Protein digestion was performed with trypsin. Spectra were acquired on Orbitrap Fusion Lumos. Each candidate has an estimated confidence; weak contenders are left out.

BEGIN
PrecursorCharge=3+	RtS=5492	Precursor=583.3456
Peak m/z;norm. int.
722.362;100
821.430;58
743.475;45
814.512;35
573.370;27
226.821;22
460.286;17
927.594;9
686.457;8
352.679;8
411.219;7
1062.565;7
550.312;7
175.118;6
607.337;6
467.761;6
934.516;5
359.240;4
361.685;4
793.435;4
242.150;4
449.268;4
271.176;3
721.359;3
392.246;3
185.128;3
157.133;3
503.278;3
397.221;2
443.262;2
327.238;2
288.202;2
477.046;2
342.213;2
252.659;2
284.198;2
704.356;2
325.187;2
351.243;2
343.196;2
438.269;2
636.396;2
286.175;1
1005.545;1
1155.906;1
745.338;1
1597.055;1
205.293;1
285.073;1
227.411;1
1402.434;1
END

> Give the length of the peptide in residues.
Length: 15 residues.

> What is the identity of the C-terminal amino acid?
R (arginine).

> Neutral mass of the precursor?
The value is 1747.015 Da, the product of (m/z − 1.00728) and 3.

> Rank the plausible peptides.
1. [TMTpro]-SGTGDVLAGIITALR 85%
2. [TMTpro]-SGTGDVLAGILTALR 15%

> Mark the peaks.
175.118 (y1+ +R), 288.202 (y2+ +L), 359.240 (y3+ +A), 460.286 (y4+ +T), 573.370 (y5+ +I), 686.457 (y6+ +I), 743.475 (y7+ +G), 814.512 (y8+ +A), 927.594 (y9+ +L), 392.246 (b1+ +[TMTpro]-S), 449.268 (b2+ +G), 550.312 (b3+ +T), 607.337 (b4+ +G), 722.362 (b5+ +D), 821.430 (b6+ +V), 934.516 (b7+ +L), 1005.545 (b8+ +A), 1062.565 (b9+ +G), 271.176 (y2-NH3+), 342.213 (y3-NH3+), 443.262 (y4-NH3+), 704.356 (b5-H2O+), 793.435 (a6+), 157.133 (int(LA-CO)), 185.128 (int(LA)), 242.150 (int(LAG)), 284.198 (int(VLA)), 286.175 (int(ITA))

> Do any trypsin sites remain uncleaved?
No missed cleavages.

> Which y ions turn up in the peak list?
y1, y2, y3, y4, y5, y6, y7, y8 and y9.

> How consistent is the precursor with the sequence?
The expected m/z is 583.3461, making the error -0.8 ppm.